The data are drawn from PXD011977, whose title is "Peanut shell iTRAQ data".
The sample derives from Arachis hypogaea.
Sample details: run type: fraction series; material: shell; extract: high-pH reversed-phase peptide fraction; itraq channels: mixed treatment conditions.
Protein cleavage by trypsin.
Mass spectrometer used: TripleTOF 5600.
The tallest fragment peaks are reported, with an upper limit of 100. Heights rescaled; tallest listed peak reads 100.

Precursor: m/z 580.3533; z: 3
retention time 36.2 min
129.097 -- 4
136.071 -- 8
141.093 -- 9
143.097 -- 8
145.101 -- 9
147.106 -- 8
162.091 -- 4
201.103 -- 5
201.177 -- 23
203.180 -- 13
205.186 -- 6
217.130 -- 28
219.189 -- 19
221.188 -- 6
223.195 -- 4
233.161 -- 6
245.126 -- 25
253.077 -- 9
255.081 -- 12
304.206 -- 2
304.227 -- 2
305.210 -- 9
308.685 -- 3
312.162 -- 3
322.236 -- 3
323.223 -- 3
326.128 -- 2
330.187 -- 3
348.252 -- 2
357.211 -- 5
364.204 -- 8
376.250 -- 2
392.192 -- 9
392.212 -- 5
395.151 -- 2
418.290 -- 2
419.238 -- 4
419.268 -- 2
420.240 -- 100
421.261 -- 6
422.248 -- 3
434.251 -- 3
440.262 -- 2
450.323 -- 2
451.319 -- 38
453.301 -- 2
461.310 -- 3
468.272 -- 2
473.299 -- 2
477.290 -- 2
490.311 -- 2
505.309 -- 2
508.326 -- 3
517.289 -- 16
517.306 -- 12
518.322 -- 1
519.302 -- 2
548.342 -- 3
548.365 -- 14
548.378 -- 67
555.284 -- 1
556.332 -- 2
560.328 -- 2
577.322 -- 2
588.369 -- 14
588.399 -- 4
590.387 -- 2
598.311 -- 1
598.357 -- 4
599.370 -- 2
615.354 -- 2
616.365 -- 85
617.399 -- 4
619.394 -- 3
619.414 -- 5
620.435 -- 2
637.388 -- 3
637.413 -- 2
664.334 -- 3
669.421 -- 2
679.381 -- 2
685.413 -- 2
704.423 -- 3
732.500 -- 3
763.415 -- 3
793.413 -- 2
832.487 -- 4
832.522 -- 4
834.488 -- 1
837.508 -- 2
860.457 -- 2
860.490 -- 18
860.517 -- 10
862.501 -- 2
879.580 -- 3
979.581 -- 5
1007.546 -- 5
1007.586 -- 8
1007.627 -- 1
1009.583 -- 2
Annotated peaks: 451.32 = y(1) +K(+304.21); 548.37 = y(2) +P; 619.41 = y(3) +A; 732.50 = y(4) +L; 420.24 = b(1) +(+304.21)-D; 517.29 = b(2) +P; 616.37 = b(3) +V; 860.49 = b(5) +PF; 1007.55 = b(6) +F; 1009.58 = y(6)-17; 505.31 = y(6)-17^2+; 598.36 = b(3)-18; 588.37 = a(3); 832.49 = a(5)
Candidates:
  (+304.21)-DPVPFFLAPK(+304.21) (confident)
PTMs: an iTRAQ 8-plex tag on the N-terminus and an iTRAQ 8-plex tag on K10
Calculated monoisotopic mass: 1738.0279 Da
Mass error: +5.8 ppm
Matched intensity: 39%
Bond coverage: 8 of 9
Observed mass: 1738.038 Da
Residues whose order the peaks leave open: P4-F5